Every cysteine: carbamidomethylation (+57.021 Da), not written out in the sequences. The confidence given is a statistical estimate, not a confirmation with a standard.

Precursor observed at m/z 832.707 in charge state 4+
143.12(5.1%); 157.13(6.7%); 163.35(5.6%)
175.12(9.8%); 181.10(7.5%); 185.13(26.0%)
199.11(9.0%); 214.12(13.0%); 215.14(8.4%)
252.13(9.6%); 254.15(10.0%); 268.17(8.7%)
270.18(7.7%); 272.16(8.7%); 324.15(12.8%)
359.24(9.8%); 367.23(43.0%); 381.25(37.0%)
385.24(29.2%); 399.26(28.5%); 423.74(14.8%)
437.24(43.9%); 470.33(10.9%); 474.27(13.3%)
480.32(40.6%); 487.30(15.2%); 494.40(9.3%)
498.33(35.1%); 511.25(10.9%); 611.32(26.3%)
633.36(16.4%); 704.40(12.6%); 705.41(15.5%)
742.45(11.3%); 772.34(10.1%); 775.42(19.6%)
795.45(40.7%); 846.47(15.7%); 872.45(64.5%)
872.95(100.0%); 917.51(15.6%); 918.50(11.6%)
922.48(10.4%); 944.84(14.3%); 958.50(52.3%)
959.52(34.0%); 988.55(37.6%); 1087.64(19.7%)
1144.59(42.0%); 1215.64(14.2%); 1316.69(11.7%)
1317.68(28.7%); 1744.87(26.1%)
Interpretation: LAVTLPPELPVAAAAAVPTASATAWYALHDLAR (fairly high, 90%)
Mods: none; Chemical formula: C154H243N39O43; Cleavages seen: 13 of 32; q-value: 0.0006; Source protein: Mycolipanoate synthase (msl3, A0A089QRB9); Position in protein: 1503-1535
Fragment assignments: 175.12 (y1), 359.24 (y3), 474.27 (y4), 611.32 (y5), 795.45 (y7), 958.50 (y8), 1144.59 (y9), 1215.64 (y10), 1316.69 (y11), 872.45 (y16^2), 185.13 (b2), 385.24 (b4), 498.33 (b5), 367.23 (b4-18), 480.32 (b5-18), 157.13 (a2), 470.33 (a5), 181.10 (internal PT-18), 199.11 (internal PT), 214.12 (internal AAA), 215.14 (internal TL), 254.15 (internal AVT-18), 268.17 (internal PVA), 272.16 (internal AVT), 324.15 (internal PPE), 381.25 (internal LPVA), 437.24 (internal LPPE), 633.36 (internal PPELPV), 872.95 (y16^2 13C)

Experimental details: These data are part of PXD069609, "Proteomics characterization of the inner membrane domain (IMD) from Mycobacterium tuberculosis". Sample source (organism): Mycobacterium tuberculosis TBR27. Experimental condition: material: inner membrane domain fraction; medium: Middlebrook 7H9 with OADC. Peptides were produced with trypsin as the protease. Spectra were acquired on Q Exactive.